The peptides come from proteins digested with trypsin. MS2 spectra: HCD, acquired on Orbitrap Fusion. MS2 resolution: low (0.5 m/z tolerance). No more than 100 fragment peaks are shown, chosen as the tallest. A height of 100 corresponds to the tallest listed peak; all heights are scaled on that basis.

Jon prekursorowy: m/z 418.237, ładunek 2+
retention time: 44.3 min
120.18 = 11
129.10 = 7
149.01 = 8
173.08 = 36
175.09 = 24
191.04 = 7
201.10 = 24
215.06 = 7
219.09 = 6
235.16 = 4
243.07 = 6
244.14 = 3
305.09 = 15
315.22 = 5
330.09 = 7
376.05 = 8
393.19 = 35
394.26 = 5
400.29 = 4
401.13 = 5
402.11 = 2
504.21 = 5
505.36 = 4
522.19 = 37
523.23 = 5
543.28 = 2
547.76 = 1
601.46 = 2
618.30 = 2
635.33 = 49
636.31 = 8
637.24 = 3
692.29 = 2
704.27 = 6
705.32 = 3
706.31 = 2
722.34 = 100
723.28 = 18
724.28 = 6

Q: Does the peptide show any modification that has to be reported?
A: No modification to report.

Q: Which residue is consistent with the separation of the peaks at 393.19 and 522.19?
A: The observed gap, 129.00, agrees with the residue mass of glutamate (E), 129.04.

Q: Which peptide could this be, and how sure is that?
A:
1. ISLEAFR (secure)

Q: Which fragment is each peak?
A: 175.09 y_1, 393.19 y_3, 522.19 y_4, 635.33 y_5, 722.34 y_6, 201.10 b_2, 305.09 y_2-NH3, 504.21 y_4-H2O, 618.30 y_5-NH3, 704.27 y_6-H2O, 173.08 a_2, 120.18 F immonium, 394.26 y_3 isotope, 523.23 y_4 isotope, 636.31 y_5 isotope, 723.28 y_6 isotope

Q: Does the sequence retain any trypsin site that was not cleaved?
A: None were missed.